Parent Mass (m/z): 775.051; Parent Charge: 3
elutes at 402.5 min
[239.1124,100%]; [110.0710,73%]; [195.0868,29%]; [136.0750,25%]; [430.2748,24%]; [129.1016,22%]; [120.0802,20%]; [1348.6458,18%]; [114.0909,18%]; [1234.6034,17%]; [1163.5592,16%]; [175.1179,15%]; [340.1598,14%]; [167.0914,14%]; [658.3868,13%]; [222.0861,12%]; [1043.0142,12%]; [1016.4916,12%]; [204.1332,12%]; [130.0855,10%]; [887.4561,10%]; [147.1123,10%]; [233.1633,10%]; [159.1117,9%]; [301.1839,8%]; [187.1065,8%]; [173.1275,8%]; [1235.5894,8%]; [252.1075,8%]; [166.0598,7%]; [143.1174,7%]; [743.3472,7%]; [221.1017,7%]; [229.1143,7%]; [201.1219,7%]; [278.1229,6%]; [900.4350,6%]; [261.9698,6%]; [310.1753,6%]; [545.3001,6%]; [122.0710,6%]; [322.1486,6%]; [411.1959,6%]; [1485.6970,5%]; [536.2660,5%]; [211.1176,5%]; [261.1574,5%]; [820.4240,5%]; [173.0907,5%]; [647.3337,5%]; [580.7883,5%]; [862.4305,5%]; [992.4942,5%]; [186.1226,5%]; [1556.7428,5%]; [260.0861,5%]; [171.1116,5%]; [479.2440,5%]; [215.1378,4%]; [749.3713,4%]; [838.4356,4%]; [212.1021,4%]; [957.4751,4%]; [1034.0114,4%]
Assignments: 175.1179: y1+ +R; 430.2748: y4+ +ALA; 545.3001: y5+ +D; 658.3868: y6+ +I; 887.4561: y8+ +ND; 1016.4916: y9+ +E; 1163.5592: y10+ +F; 1234.6034: y11+ +A; 1348.6458: y12+ +N; 1485.6970: y13+ +H; 743.3472: y13++; 1556.7428: y14+ +A; 900.4350: y17++ +SGV; 992.4942: y19++ +AL; 1043.0142: y20++ +T; 239.1124: b2+ +TH; 340.1598: b3+ +T; 411.1959: b4+ +A; 838.4356: b9+; 580.7883: b12++ +HNA; 1034.0114: y20-H2O++; 221.1017: b2-H2O+; 322.1486: b3-H2O+; 820.4240: b9-H2O+; 957.4751: b10-H2O+; 479.2440: b10-H2O++; 536.2660: b11-H2O++; 211.1176: a2+; 143.1174: int. VA-CO; 171.1116: int. VA; 173.0907: int. TA; 173.1275: int. LS-CO; 201.1219: int. LS; 252.1075: int. HN; 110.0710: immonium H; 120.0802: immonium F
Matches:
1. THTALSGVAHNAFENDIDALAR | 99%
Bonds covered: 15 of 21 | Neutral mass: 2322.131 Da | Residues the ladder does not order: T1-H2, S6-V8, N15-D16, A19-A21

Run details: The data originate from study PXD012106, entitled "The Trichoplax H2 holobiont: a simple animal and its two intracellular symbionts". Sample species: Trichoplax sp. H2. Sample conditions: material: whole animals. The sample was digested using trypsin. Measured on Q Exactive (HCD).